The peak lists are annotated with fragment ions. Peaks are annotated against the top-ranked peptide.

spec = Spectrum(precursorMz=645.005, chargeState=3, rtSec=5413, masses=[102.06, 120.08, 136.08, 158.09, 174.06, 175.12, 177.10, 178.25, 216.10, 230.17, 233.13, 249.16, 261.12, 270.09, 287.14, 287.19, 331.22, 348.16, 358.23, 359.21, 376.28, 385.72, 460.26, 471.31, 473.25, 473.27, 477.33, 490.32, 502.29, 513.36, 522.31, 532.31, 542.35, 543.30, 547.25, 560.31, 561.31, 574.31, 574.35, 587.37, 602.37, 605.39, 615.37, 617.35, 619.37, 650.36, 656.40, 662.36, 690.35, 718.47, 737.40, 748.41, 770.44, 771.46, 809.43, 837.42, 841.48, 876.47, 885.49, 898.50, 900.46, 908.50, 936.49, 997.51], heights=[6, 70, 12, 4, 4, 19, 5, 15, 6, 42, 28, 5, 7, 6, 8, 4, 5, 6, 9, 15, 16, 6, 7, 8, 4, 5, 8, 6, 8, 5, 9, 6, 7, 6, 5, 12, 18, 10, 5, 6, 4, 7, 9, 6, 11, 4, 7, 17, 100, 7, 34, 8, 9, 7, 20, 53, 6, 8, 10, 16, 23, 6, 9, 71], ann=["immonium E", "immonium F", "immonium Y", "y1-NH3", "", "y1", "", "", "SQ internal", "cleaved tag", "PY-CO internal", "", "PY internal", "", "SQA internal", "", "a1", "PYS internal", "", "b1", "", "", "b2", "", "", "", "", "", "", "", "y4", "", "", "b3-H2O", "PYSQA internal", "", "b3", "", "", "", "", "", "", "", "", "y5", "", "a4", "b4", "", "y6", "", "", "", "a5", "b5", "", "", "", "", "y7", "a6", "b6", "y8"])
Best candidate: (+229.16)-ETTEFVPYSQAYIR
ID confidence: 99%
Other possibilities: -
PTMs: a TMT 6/10/11-plex tag on the N-terminus; Elemental formula: C86[13C]4H134N19[15N]O27; Calculated monoisotopic mass: 1931.9832 Da; Matched intensity: 69%; Bonds covered: 11 of 13; From protein: Glycine--tRNA ligase beta subunit (glyS, B8FUJ0); Residues: 576-589; Measured neutral mass: 1931.993 Da

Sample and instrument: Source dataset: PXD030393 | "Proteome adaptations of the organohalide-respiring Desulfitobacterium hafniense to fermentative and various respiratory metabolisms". Sampled organism(s): Desulfitobacterium hafniense DCB-2. Sample details: strain: DCB-2; material: cells; extract: OFF-Gel peptide fraction; fraction: 02. enzyme=trypsin. Fragmentation was carried out by HCD, with Orbitrap Fusion Lumos as the instrument.